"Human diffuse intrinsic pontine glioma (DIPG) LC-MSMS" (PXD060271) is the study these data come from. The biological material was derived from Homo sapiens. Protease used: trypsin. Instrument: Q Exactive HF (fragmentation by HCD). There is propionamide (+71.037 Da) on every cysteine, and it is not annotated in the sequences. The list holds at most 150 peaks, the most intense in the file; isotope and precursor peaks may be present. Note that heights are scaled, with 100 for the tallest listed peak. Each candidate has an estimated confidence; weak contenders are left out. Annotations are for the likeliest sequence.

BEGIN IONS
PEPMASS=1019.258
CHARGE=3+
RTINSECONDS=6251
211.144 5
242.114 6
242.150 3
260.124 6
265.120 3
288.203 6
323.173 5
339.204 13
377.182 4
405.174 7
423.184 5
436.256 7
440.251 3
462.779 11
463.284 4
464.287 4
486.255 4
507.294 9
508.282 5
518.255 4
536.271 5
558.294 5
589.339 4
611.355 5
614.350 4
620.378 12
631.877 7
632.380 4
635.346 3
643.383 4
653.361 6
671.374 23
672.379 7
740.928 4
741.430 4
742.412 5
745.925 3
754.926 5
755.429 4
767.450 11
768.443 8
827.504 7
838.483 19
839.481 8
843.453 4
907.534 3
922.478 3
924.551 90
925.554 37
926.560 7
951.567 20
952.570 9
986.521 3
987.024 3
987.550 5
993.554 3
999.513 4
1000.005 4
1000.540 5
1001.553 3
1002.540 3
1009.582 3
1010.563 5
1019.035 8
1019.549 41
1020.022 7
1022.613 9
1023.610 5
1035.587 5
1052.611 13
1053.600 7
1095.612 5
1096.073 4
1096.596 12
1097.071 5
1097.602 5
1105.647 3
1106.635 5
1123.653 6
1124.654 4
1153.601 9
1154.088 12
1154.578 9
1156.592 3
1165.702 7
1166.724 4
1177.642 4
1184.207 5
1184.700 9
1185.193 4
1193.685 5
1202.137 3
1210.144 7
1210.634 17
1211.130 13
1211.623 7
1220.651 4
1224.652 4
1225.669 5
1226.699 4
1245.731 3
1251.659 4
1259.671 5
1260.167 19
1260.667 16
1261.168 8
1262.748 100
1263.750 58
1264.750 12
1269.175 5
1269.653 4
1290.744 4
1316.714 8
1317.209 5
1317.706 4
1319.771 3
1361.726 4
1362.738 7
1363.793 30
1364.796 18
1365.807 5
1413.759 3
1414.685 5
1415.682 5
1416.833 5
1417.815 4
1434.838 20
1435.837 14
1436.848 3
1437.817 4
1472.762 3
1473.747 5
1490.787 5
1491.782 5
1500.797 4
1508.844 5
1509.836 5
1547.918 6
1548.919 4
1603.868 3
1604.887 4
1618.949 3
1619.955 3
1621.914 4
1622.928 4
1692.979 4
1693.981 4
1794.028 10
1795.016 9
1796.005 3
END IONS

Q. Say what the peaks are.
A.
288.203  y2 +IR
827.504  y7
924.551  y8 +P
462.779  y8^2
1052.611  y9 +Q
1165.702  y10 +L
1262.748  y11 +P
631.877  y11^2
1363.793  y12 +T
1434.838  y13 +A
1547.918  y14 +I
1618.949  y15 +A
558.294  b6
671.374  b7 +L
993.554  b10 +PPQ
1106.635  b11 +L
1177.642  b12 +A
589.339  b12^2
1290.744  b13 +L
1437.817  b14 +F
1508.844  b15 +A
754.926  b15^2
1621.914  b16 +I
1692.979  b17 +A
1794.028  b18 +T
907.534  y8-NH3
1035.587  y9-NH3
1245.731  y11-NH3
1416.833  y13-H2O
1417.815  y13-NH3
1184.207  y22-H2O^2
1184.700  y22-NH3^2
653.361  b7-H2O
745.925  b15-H2O^2
838.483  b17-NH3^2
643.383  a7
211.144  int. LP
242.150  int. QL
323.173  int. PPQ
339.204  int. PQL
436.256  int. LPPQ
440.251  int. TPLQ
507.294  int. PPQLA
620.378  int. PPQLAL
463.284  y8^2+i
632.380  y11^2+i
672.379  b7+i
755.429  b15^2+i
925.554  y8+i
926.560  y8+2i
1185.193  y22-NH3^2+i
1263.750  y11+i
1264.750  y11+2i
1364.796  y12+i
1365.807  y12+2i
1435.837  y13+i
1436.848  y13+2i
1509.836  b15+i
1548.919  y14+i
1619.955  y15+i
1622.928  b16+i
1693.981  b17+i
1795.016  b18+i
1796.005  b18+2i

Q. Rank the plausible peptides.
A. GKDGSILPPQLALFAIATPLQPPSILEIR, probability 0.99

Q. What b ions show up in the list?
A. b6, b7, b10, b11, b12, b13, b14, b15, b16, b17 and b18.

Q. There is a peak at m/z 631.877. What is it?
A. The signal at m/z 631.877 is annotated y11^2: the last 11 residues (PLQPPSILEIR), charge 2+.

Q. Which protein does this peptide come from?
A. Aryl hydrocarbon receptor (AHR, P35869), residues 253 to 281.

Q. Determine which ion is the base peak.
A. Identity of m/z 1262.748: y11 - the last 11 residues (PLQPPSILEIR), charge 1+.